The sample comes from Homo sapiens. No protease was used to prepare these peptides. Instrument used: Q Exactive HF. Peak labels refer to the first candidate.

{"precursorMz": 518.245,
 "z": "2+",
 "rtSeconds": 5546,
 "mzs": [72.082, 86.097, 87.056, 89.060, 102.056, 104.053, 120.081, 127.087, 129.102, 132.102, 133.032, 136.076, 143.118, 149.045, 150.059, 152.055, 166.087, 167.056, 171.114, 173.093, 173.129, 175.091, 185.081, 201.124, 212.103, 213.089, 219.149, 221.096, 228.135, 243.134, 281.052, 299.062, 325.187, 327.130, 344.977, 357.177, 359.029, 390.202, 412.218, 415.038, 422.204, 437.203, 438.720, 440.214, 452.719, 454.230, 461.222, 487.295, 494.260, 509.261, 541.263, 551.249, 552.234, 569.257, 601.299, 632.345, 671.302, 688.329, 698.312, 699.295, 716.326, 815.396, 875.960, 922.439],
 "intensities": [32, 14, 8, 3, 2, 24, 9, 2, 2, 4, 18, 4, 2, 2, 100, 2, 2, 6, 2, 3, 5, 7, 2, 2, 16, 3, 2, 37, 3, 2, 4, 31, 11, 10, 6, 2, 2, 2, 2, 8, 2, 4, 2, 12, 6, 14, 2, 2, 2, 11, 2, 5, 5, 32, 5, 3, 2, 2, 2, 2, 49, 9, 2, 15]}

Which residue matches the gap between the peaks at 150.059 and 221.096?
Spacing 71.037 -> alanine (A), residue mass 71.037.

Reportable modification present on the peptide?
No, none.

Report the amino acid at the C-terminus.
It is methionine (M).

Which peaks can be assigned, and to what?
ion	m/z
y1+ +M	150.059
y2+ +A	221.096
b2+ +DP	213.089
b3+ +N	327.130
b4+ +L	440.214
b5+ +E	569.257
b6+ +F	716.326
b7+ +V	815.396
b4-H2O+	422.204
b5-H2O+	551.249
b5-NH3+	552.234
b6-H2O+	698.312
b6-NH3+	699.295
a4+	412.218
a5+	541.263
a6+	688.329
int VA-CO	143.118
int VA	171.114
int PN	212.103
int NL	228.135
int LE	243.134
int PNL	325.187
int NLE	357.177
int LEF	390.202
int PNLE	454.230
int PNLEF	601.299
immonium V	72.082
immonium L/I	86.097
immonium N	87.056
immonium E	102.056
immonium M	104.053
immonium F	120.081

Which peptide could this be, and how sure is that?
{"DPNLEFVAM": 0.99}